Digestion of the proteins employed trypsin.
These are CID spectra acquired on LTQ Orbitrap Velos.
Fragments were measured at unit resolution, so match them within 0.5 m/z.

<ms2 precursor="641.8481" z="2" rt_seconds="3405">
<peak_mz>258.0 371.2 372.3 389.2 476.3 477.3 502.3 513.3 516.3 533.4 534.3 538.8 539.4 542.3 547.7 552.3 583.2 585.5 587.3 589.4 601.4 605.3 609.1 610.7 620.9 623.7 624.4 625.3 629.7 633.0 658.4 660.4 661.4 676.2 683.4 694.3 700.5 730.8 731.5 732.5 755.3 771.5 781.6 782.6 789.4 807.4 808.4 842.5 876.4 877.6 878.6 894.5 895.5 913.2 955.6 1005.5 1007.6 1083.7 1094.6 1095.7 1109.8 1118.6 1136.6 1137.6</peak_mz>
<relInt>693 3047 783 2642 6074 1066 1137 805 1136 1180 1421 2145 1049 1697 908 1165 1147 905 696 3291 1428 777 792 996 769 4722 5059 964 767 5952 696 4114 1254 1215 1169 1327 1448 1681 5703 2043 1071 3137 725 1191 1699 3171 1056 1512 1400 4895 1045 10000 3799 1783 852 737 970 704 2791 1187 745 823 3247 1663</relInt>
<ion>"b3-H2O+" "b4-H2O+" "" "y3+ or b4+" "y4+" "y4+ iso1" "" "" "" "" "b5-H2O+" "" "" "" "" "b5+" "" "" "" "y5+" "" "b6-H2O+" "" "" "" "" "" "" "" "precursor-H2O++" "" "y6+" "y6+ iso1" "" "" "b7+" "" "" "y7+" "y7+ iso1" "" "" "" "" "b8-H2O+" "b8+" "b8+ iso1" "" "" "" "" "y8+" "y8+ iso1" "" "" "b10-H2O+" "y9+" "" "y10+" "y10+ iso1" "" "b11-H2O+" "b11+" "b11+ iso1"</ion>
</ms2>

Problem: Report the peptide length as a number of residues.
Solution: Length: 12 residues.

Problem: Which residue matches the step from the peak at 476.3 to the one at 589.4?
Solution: The peaks are 113.1 apart, matching leucine or isoleucine (L/I) with residue mass 113.1.

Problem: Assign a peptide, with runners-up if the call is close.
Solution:
1. STSLYAALSEIK (0.99)

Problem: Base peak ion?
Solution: m/z: 894.5 | Ion: y8+ | Description: the last 8 residues (YAALSEIK), charge 1+